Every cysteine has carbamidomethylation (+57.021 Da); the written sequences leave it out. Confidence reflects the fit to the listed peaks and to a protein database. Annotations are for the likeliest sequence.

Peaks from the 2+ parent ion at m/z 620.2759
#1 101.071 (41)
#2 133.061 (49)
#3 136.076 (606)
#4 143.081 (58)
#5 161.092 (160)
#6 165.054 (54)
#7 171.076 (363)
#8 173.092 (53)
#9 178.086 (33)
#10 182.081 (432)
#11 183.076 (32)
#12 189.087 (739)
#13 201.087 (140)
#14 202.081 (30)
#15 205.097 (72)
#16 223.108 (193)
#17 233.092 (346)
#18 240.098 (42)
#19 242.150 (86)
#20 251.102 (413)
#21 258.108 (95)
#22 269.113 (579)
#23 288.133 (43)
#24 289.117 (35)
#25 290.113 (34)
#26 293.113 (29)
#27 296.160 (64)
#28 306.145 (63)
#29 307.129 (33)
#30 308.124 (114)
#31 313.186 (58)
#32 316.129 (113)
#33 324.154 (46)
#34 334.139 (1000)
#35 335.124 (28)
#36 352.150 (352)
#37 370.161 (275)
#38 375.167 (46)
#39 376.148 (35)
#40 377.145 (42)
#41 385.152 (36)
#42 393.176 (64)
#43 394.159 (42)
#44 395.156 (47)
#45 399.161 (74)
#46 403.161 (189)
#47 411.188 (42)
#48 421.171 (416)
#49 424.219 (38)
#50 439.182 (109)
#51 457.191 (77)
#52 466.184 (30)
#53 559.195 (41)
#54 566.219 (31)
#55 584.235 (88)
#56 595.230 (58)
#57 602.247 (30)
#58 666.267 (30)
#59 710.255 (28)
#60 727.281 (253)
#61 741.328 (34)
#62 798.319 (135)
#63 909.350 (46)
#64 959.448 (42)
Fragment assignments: 727.281 = y6; 201.087 = b2; 798.319 = y7; 399.161 = y3; 296.160 = b3-H2O; 173.092 = a2; 133.061 = y1; 909.350 = y8-NH3; 101.071 = immonium Q; 559.195 = y4; 424.219 = b4-H2O; 183.076 = b2-H2O; 710.255 = y6-NH3
Candidate: EALQAPACHEN
Chance of being right: 90%
Mods: only the fixed ones | Molecular formula: C50H78N16O19S | Calculated monoisotopic mass: 1238.5350 Da | Explained intensity: 11% | Bonds covered: 6 of 10 | Measured neutral mass: 1238.537 Da | Termini: one end was not made by the enzyme | Residues the ladder does not order: E1-A2, L3-Q4, P6-A7, H9-E10

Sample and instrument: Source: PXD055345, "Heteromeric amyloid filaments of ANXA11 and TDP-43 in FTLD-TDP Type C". The sample under study is from Homo sapiens. Experimental condition: material: prefrontal cortex, sarkosyl-insoluble filament extract; clinical group: FTLD-TDP type C; extract: sarkosyl-insoluble, chymotrypsin digest; fraction: 1. Protease for the digest: chymotrypsin. Measured on Q Exactive Plus (HCD).